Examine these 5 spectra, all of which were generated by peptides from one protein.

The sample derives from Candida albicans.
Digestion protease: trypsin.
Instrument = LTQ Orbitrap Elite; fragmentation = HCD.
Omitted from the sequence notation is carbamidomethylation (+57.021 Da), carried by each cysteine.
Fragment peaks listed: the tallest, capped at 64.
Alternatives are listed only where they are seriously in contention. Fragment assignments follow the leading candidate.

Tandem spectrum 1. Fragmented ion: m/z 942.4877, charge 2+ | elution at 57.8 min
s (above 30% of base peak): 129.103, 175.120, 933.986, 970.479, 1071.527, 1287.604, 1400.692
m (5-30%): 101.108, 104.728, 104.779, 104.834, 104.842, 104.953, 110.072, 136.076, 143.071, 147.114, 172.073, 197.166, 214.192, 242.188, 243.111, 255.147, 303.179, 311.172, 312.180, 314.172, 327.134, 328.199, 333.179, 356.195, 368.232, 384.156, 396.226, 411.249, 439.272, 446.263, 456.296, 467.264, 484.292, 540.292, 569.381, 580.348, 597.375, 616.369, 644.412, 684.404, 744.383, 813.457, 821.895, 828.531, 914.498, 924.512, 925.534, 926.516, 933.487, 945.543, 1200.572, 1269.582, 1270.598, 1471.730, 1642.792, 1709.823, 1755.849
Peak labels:
ion	m/z
a1	101.108
imm H	110.072
internal GN	172.073
y1	175.120
a2	214.192
b2	242.188
internal GNA	243.111
y2	312.180
internal IGNA	356.195
b4-17	396.226
y3	411.249
a5	456.296
b5-17	467.264
b5	484.292
y4	540.292
a6	569.381
b6-17	580.348
b6	597.375
b7	684.404
y6	744.383
b8	813.457
y15^2+	821.895
b9	914.498
precursor-18^2+	933.487
precursor-18^2+ 13C	933.986
y8	970.479
y9	1071.527
y10	1200.572
y11	1287.604
y12	1400.692
y13	1471.730
y15	1642.792
Leading candidate: KIGNAISETPEGFEVHR - almost certain

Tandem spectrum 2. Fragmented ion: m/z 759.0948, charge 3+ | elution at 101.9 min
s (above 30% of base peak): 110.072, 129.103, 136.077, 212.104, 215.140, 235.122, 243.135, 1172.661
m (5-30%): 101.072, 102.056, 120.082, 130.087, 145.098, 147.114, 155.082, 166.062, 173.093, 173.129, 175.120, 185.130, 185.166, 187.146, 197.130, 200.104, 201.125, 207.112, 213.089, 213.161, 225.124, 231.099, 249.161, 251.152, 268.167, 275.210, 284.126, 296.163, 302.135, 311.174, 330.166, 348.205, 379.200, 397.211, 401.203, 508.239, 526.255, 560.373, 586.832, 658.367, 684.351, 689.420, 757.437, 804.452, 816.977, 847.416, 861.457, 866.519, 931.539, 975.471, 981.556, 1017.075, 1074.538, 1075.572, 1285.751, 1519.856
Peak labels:
ion	m/z
a1	102.056
imm H	110.072
y1-18	129.103
y1-17	130.087
y1	147.114
a2	215.140
b2-18	225.124
b2	243.135
y2	275.210
internal ATE-18	284.126
b3-18	296.163
internal ATE	302.135
internal TEV	330.166
internal LPH	348.205
b4-18	397.211
internal ATEV	401.203
b5-18	526.255
y11^2+	586.832
y6	689.420
y7	804.452
y15^2+	816.977
y16^2+	866.519
y18^2+	981.556
y19^2+	1017.075
y11	1172.661
y12	1285.751
y14	1519.856
Leading candidate: ELATEVLPHLPTAVDEATLKK - almost certain

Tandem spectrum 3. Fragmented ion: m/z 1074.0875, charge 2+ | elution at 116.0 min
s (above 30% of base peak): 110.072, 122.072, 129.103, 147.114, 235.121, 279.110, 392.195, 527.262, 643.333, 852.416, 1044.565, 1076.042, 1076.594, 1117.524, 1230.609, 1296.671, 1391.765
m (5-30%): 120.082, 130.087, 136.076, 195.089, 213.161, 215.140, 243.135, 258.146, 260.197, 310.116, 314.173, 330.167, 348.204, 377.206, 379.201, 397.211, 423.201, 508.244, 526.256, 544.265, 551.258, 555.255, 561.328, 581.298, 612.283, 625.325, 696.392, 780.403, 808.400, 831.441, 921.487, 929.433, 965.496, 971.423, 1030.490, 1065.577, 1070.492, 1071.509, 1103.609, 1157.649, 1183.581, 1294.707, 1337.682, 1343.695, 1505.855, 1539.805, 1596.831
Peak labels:
ion	m/z
imm H	110.072
y1-18	129.103
y1-17	130.087
y1	147.114
a2	215.140
b2	243.135
y2	260.197
b3	314.173
internal TEV	330.167
internal LPH	348.204
b4-18	397.211
b5-18	526.256
b5	544.265
y5	561.328
b6-18	625.325
b6	643.333
y10	1044.565
precursor-17^2+	1065.577
b10	1103.609
y11	1157.649
y12	1294.707
y13	1391.765
Leading candidate: ELATEVLPHLPTAVDEATLK - almost certain

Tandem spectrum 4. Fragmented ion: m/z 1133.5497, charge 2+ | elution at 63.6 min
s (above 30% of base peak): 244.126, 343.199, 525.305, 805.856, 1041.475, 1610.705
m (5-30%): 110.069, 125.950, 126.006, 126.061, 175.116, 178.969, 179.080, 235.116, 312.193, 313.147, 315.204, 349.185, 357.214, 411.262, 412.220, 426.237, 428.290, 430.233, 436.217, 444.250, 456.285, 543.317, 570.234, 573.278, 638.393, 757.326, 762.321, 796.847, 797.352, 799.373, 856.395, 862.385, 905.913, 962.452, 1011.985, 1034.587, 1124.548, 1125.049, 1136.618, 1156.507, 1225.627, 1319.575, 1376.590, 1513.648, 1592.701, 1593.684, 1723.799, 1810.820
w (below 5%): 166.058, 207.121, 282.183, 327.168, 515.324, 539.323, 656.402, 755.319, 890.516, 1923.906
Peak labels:
ion	m/z
a4	315.204
b4	343.199
y3	349.185
internal LSLP	411.262
a5	428.290
y4	436.217
b5	456.285
a6	515.324
b6-18	525.305
b6	543.317
internal PHGYD	570.234
y5	573.278
b7-18	638.393
b7	656.402
y14^2+	757.326
y15-18^2+	796.847
y15-18^2+ 13C	797.352
y7	799.373
y15^2+	805.856
y8	856.395
b9	890.516
y17^2+	905.913
y18^2+	962.452
y19^2+	1011.985
y10	1041.475
precursor-18^2+	1124.548
precursor-17^2+	1125.049
y11	1156.507
b12	1225.627
y12	1319.575
y13	1376.590
y14	1513.648
y15-18	1592.701
y15-17	1593.684
y15	1610.705
y16	1723.799
y17	1810.820
y18	1923.906
Leading candidate: SGVVLSLPHGYDGQGPEHSSSR - almost certain

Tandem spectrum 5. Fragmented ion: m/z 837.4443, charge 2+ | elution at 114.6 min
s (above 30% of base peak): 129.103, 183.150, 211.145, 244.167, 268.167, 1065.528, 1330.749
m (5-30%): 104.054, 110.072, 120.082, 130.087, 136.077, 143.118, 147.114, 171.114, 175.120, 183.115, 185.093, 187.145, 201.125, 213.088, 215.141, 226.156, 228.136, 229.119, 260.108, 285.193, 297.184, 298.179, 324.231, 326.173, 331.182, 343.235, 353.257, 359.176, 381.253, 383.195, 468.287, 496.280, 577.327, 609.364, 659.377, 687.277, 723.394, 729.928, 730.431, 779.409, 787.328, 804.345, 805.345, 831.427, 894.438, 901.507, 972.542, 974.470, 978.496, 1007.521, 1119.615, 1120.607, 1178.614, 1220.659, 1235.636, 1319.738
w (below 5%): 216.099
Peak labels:
ion	m/z
imm F	120.082
y1-18	129.103
y1-17	130.087
y1	147.114
a2	201.125
y2-18	226.156
b2	229.119
y2	244.167
internal PLG	268.167
a3	298.179
b3	326.173
y3	343.235
internal PLGI	381.253
internal DPLG	383.195
a5	468.287
b5	496.280
b6	609.364
y6	659.377
y14^2+	723.394
y8	831.427
y9	978.496
y10	1065.528
y11	1178.614
y12	1235.636
Leading candidate: IDPLGISFGDNTTVPK - almost certain

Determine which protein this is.
2-oxoglutarate dehydrogenase, mitochondrial (KGD1, A0A1D8PJ26).

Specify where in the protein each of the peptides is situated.
IDPLGISFGDNTTVPK (133-148), ELATEVLPHLPTAVDEATLK (578-597), ELATEVLPHLPTAVDEATLKK (578-598), KIGNAISETPEGFEVHR (598-614), SGVVLSLPHGYDGQGPEHSSSR (754-775).

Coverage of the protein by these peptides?
The protein has 996 residues and they cover 75 of them (8%).